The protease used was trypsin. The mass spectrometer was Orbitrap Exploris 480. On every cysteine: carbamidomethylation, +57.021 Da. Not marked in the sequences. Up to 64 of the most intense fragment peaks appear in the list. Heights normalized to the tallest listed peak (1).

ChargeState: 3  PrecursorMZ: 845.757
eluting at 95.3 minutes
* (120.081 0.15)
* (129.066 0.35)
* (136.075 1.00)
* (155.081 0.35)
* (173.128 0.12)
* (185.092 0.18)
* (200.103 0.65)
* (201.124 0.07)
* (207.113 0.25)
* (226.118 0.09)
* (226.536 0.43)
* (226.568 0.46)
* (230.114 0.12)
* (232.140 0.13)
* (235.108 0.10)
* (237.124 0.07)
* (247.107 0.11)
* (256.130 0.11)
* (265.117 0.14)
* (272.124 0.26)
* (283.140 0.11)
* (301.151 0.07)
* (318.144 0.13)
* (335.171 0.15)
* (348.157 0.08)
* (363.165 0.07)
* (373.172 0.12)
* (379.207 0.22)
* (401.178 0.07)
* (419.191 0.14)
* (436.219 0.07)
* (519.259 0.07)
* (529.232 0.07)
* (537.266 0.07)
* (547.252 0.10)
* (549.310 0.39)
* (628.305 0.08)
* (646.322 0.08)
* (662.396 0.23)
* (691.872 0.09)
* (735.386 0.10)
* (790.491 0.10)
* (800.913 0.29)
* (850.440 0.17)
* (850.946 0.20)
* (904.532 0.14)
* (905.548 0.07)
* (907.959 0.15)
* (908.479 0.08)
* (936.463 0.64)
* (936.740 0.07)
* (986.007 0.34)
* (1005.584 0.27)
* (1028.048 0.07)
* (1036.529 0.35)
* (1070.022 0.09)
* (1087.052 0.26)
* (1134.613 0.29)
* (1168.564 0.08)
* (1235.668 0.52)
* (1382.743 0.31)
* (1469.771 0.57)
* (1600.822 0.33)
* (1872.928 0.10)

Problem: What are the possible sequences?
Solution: GAAYTTVGDVMSFTETNKLGIFGR, 99%

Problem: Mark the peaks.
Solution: 232.140 y2 +GR, 379.207 y3 +F, 549.310 y5 +GI, 662.396 y6 +L, 790.491 y7 +K, 904.532 y8 +N, 1005.584 y9 +T, 1134.613 y10 +E, 1235.668 y11 +T, 1382.743 y12 +F, 691.872 y12(2+), 1469.771 y13 +S, 735.386 y13(2+), 1600.822 y14 +M, 800.913 y14(2+), 850.440 y15(2+) +V, 907.959 y16(2+) +D, 936.463 y17(2+) +G, 986.007 y18(2+) +V, 1036.529 y19(2+) +T, 1087.052 y20(2+) +T, 1168.564 y21(2+) +Y, 129.066 b2 +GA, 200.103 b3 +A, 363.165 b4 +Y, 547.252 b6-18, 646.322 b7-18, 1070.022 b21-18(2+), 335.171 a4, 173.128 int. TV-28, 201.124 int. TV, 207.113 int. AY-28, 235.108 int. AY, 237.124 int. YT-28, 247.107 int. YT-18, 265.117 int. YT, 272.124 int. VGD, 318.144 int. VMS, 373.172 int. TVGD, 120.081 immonium F, 136.075 immonium Y, 850.946 y15(2+) iso1

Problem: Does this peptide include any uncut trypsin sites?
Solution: After K18; 1 in total.

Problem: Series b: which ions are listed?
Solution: b2, b3 and b4.

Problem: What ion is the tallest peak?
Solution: It is immonium Y at m/z 136.075: the immonium ion of tyrosine.